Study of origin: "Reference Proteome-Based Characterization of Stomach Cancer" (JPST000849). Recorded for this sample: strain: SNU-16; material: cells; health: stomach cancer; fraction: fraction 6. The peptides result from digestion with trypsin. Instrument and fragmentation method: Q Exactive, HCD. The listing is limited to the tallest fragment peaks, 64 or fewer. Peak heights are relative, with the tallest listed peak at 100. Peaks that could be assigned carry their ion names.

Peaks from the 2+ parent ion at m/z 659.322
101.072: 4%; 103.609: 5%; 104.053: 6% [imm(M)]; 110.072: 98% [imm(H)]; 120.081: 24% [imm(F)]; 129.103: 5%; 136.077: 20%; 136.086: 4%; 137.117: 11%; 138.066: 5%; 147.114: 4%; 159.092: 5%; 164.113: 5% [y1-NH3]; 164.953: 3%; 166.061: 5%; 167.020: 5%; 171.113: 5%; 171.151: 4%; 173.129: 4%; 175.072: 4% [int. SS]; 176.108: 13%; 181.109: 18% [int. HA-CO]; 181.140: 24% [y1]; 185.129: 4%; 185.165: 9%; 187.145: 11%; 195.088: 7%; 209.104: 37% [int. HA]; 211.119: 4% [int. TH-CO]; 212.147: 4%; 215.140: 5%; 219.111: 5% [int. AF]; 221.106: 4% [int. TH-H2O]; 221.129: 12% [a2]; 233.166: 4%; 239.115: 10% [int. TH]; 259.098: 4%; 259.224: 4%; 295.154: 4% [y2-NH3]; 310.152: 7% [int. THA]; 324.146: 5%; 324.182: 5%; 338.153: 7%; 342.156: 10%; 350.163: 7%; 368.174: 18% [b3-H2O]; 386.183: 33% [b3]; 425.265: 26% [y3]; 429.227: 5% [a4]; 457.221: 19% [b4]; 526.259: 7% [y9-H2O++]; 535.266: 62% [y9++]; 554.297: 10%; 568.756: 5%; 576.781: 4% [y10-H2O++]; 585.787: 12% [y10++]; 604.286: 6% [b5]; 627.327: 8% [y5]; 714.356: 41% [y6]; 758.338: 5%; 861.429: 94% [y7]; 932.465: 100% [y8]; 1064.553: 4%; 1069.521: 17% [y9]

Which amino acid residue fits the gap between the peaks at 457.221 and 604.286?
Observed difference: 147.065. Matching residue: phenylalanine (F). Residue mass: 147.068.

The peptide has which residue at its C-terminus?
The residue is arginine (R).

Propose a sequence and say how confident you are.
FTHAFSSDLMR[Label:13C(6)]
Estimated confidence: 0.99

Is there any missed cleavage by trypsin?
No, none.

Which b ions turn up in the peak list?
b3, b4 and b5.

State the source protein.
Fructose-2,6-bisphosphatase TIGAR (TIGAR, Q9NQ88), residues 51 to 61.